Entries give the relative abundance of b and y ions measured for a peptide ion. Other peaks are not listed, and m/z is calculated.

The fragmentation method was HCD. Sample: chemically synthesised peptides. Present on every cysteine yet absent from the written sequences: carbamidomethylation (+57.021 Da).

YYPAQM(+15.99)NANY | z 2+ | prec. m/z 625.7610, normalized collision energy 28
#1 182.081 -> 1.00 (y1)
#2 296.124 -> 0.48 (y2)
#3 327.134 -> 0.59 (b2)
#4 495.224 -> 0.09 (b4)
#5 623.282 -> 0.18 (b5)
#6 756.298 -> 0.11 (y6)
#7 770.318 -> 0.18 (b6)
#8 884.361 -> 0.21 (b7)
#9 924.388 -> 0.49 (y8)
#10 955.398 -> 0.18 (b8)
#11 1069.441 -> 0.16 (b9)

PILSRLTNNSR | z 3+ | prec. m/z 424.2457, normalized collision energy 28
#1 175.119 -> 0.02 (y1)
#2 211.144 -> 0.06 (b2)
#3 474.254 -> 0.09 (y8^2+)
#4 490.237 -> 0.01 (y4)
#5 530.797 -> 1.00 (y9^2+)
#6 587.339 -> 0.57 (y10^2+)
#7 591.284 -> 0.01 (y5)
#8 704.369 -> 0.02 (y6)

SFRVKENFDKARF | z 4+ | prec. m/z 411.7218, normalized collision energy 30
#1 166.086 -> 0.27 (y1)
#2 196.108 -> 0.03 (b3^2+)
#3 235.108 -> 0.04 (b2)
#4 261.163 -> 0.16 (y4^2+)
#5 318.677 -> 0.05 (y5^2+)
#6 322.187 -> 0.17 (y2)
#7 374.211 -> 0.09 (b6^2+)
#8 391.209 -> 0.29 (b3)
#9 392.211 -> 0.18 (y6^2+)
#10 393.224 -> 1.00 (y3)
#11 431.233 -> 0.17 (b7^2+)
#12 449.233 -> 0.16 (y7^2+)
#13 470.593 -> 0.56 (y11^3+)
#14 490.277 -> 0.15 (b4)
#15 513.754 -> 0.18 (y8^2+)
#16 519.616 -> 0.78 (y12^3+)
#17 521.319 -> 0.41 (y4)
#18 562.280 -> 0.12 (b9^2+)
#19 577.801 -> 0.11 (y9^2+)
#20 618.372 -> 0.11 (b5)
#21 627.336 -> 0.04 (y10^2+)
#22 636.346 -> 0.24 (y5)
#23 747.415 -> 0.04 (b6)
#24 783.415 -> 0.09 (y6)
#25 861.458 -> 0.06 (b7)
#26 897.458 -> 0.04 (y7)
#27 1026.500 -> 0.04 (y8)

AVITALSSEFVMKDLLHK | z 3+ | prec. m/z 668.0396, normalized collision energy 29
#1 147.113 -> 0.06 (y1)
#2 171.113 -> 0.36 (b2)
#3 385.245 -> 0.07 (b4)
#4 397.256 -> 0.04 (y3)
#5 456.282 -> 0.04 (b5)
#6 510.340 -> 0.05 (y4)
#7 565.823 -> 0.02 (y9^2+)
#8 569.366 -> 0.01 (b6)
#9 625.367 -> 0.05 (y5)
#10 630.344 -> 0.03 (y10^2+)
#11 673.860 -> 0.10 (y11^2+)
#12 717.376 -> 0.36 (y12^2+)
#13 746.889 -> 0.01 (b14^2+)
#14 753.462 -> 0.05 (y6)
#15 773.919 -> 0.43 (y13^2+)
#16 809.437 -> 0.54 (y14^2+)
#17 859.961 -> 1.00 (y15^2+)
#18 884.502 -> 0.10 (y7)
#19 916.503 -> 0.61 (y16^2+)
#20 983.571 -> 0.07 (y8)
#21 1130.639 -> 0.06 (y9)
#22 1259.682 -> 0.03 (y10)
#23 1346.714 -> 0.04 (y11)
#24 1433.746 -> 0.04 (y12)

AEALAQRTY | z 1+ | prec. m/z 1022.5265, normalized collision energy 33
#1 201.087 -> 0.23 (b2)
#2 272.124 -> 0.65 (b3)
#3 283.129 -> 0.07 (y2)
#4 385.208 -> 0.25 (b4)
#5 439.230 -> 0.11 (y3)
#6 456.245 -> 0.21 (b5)
#7 567.289 -> 0.11 (y4)
#8 584.304 -> 0.11 (b6)
#9 638.326 -> 0.12 (y5)
#10 740.405 -> 0.43 (b7)
#11 751.410 -> 0.04 (y6)
#12 822.447 -> 1.00 (y7)
#13 841.453 -> 0.17 (b8)

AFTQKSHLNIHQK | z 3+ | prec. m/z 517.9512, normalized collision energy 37
#1 147.113 -> 0.58 (y1)
#2 219.113 -> 0.74 (b2)
#3 275.171 -> 0.47 (y2)
#4 412.230 -> 0.65 (y3)
#5 445.254 -> 0.45 (y7^2+)
#6 488.770 -> 0.25 (y8^2+)
#7 525.314 -> 0.19 (y4)
#8 552.817 -> 0.33 (y9^2+)
#9 616.847 -> 0.21 (y10^2+)
#10 639.357 -> 0.55 (y5)
#11 667.370 -> 1.00 (y11^2+)
#12 752.441 -> 0.41 (y6)
#13 889.500 -> 0.37 (y7)
#14 976.532 -> 0.67 (y8)
#15 1104.627 -> 0.21 (y9)

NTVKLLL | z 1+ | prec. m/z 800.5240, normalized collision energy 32
#1 216.098 -> 0.52 (b2)
#2 315.166 -> 0.46 (b3)
#3 443.261 -> 0.19 (b4)
#4 486.365 -> 0.29 (y4)
#5 556.345 -> 1.00 (b5)
#6 585.433 -> 0.06 (y5)
#7 669.429 -> 0.40 (b6)